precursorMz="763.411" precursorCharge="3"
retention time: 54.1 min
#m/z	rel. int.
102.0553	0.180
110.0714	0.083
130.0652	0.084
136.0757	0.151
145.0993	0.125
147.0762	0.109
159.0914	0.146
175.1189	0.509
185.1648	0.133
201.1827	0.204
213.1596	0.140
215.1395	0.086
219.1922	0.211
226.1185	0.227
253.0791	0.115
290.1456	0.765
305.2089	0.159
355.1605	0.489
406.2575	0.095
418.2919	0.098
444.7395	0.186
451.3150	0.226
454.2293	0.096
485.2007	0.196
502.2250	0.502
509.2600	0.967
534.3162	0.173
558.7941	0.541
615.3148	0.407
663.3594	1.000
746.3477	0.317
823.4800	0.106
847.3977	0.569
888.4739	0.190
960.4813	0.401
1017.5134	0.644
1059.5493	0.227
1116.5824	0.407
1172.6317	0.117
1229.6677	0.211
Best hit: (+304.21)-TQEPQEVLVLTMLPDDR
P(correct): 99%
Modifications: an iTRAQ 8-plex tag on the N-terminus; Calculated mass: 2287.2037 Da; Neutral mass: 2287.211 Da
Fragment matches:
mz,ion
102.0553,E immonium
175.1189,y1
185.1648,int(VL-CO)
213.1596,int(VL)
215.1395,int(LT)
226.1185,int(PQ)
290.1456,y2
355.1605,int(QEP)
406.2575,b1
454.2293,int(PQEV)
485.2007,y4-NH3
502.2250,y4
534.3162,b2
615.3148,y5
663.3594,b3
746.3477,y6
847.3977,y7
888.4739,b5
960.4813,y8
1017.5134,b6
1059.5493,y9
1116.5824,b7
1172.6317,y10
1229.6677,b8

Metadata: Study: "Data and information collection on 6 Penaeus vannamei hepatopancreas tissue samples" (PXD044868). The biological source of the sample is Penaeus vannamei. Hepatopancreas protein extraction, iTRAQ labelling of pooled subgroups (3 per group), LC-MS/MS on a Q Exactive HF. Sample details: material: hepatopancreas; treatment: white spot syndrome virus infection; time: 12 h post infection. Cleaved with trypsin. Measured on Q Exactive HF.